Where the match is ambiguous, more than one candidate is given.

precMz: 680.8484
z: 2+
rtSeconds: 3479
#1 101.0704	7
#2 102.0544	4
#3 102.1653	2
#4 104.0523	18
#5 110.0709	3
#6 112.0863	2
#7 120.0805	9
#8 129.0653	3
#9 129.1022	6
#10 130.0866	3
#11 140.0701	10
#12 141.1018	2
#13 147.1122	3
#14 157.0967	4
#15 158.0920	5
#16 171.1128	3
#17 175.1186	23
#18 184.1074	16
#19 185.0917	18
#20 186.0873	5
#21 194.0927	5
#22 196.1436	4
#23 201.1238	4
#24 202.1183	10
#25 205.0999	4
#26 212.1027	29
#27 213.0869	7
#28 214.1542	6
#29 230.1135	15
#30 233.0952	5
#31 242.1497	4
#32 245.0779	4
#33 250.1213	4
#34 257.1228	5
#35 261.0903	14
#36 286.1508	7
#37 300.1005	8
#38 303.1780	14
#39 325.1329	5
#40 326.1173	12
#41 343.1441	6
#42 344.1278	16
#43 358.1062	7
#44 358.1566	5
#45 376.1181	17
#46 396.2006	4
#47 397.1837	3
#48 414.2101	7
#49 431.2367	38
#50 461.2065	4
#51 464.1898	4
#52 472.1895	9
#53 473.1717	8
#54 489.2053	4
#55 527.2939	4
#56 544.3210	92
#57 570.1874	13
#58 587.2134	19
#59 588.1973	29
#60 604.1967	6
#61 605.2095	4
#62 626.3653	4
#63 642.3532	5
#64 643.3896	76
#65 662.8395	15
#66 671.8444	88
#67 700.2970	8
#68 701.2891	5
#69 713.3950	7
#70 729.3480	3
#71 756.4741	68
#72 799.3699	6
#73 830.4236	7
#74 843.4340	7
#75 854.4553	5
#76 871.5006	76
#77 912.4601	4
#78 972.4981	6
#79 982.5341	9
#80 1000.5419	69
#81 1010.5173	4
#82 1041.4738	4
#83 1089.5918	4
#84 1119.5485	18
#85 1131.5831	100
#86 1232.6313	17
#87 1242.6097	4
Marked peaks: a1+ (101.0704); immonium E (102.0544); immonium M (104.0523); immonium R-NH3 (112.0863); y1-NH3+ (158.0920); y1+ (175.1186); a2+ (202.1183); int TM-CO (205.0999); b2-H2O+ (212.1027); b2-NH3+ (213.0869); int IQ-CO (214.1542); b2+ (230.1135); int TM (233.0952); int IQ (242.1497); int ED (245.0779); int QQ (257.1228); int ME (261.0903); y2-NH3+ (286.1508); y2+ (303.1780); b3-H2O+ (343.1441); b3-NH3+ (344.1278); int MED-H2O (358.1062); int MED (376.1181); y3-NH3+ (414.2101); y3+ (431.2367); b4-H2O+ (472.1895); b4-NH3+ (473.1717); int MEDL (489.2053); y4-NH3+ (527.2939); y4+ (544.3210); b5-H2O+ (587.2134); b5-NH3+ (588.1973); y5-NH3+ (626.3653); y5+ (643.3896); precursor-H2O++ (671.8444); b6-H2O+ (700.2970); y6+ (756.4741); b7-H2O+ (799.3699); y7+ (871.5006); y8-H2O+ (982.5341); y8+ (1000.5419); y9+ (1131.5831); y10+ (1232.6313)
Rank 1: QTMEDLVIQQR 99%
PTMs: none
Elemental formula: C56H97N17O20S
Calculated mass: 1359.6816 Da
Share of listed intensity explained: 78%
Taxon: Toxoplasma gondii
Neutral mass: 1359.682 Da
Residues the ladder does not order: none

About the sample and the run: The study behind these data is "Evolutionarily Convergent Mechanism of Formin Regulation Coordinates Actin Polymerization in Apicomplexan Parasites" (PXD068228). organism=Toxoplasma gondii ME49. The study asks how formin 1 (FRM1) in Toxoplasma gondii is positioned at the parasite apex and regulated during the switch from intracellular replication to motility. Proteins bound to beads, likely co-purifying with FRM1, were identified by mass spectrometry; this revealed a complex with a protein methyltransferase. Sample details: strain: ME49; extract: in-gel tryptic digest. Proteolytic enzyme: trypsin. Instrument: Orbitrap Eclipse.